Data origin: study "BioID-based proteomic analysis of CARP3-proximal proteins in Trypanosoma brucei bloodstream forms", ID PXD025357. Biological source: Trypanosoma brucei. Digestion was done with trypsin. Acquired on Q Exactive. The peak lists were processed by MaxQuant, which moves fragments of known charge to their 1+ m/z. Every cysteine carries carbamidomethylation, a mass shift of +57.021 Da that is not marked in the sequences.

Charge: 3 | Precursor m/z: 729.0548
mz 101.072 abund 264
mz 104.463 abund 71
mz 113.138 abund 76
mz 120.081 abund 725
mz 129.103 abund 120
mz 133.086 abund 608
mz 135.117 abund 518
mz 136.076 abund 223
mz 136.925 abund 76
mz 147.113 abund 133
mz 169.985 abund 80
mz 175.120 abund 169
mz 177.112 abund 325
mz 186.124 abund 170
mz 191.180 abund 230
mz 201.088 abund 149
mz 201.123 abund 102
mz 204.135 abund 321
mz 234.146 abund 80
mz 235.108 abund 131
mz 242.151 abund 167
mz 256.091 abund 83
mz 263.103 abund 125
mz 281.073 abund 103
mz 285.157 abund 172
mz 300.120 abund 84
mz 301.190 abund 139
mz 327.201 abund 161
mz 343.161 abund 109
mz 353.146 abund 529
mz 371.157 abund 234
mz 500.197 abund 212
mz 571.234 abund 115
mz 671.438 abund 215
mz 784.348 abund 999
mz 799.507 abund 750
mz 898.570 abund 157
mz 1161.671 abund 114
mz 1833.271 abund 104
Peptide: [Gln->pyro-Glu]-QTSAEANVLQFDVGAIQLLGK
ID confidence: near certain, 99%
Modifications: cyclisation to pyroglutamate on the N-terminus
Theoretical neutral mass: 2184.1426 Da
Error: -0.0 ppm
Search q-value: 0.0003
Source protein: Uncharacterized protein (Tb09.211.3140, Q38DJ1)
Position in protein: 66-86
Organism: Trypanosoma brucei
Precursor neutral mass: 2184.143 Da
Stretches of unproven order: Q1-S3, N7-V8, L9-D12, G14-A15, I16-L19
Peak annotations: 784.348 is b8; 799.507 is y8; 120.081 is imm. F; 353.146 is b4-H2O; 204.135 is y2; 101.072 is imm. Q; 371.157 is b4; 671.438 is y6; 500.197 is b5; 285.157 is internal ANV; 186.124 is y2-H2O; 242.151 is internal LQ; 327.201 is internal NVL; 898.570 is y9; 201.088 is internal AE; 147.113 is y1; 235.108 is internal FD-CO; 263.103 is internal FD; 129.103 is y1-H2O; 571.234 is b6; 343.161 is a4; 300.120 is b3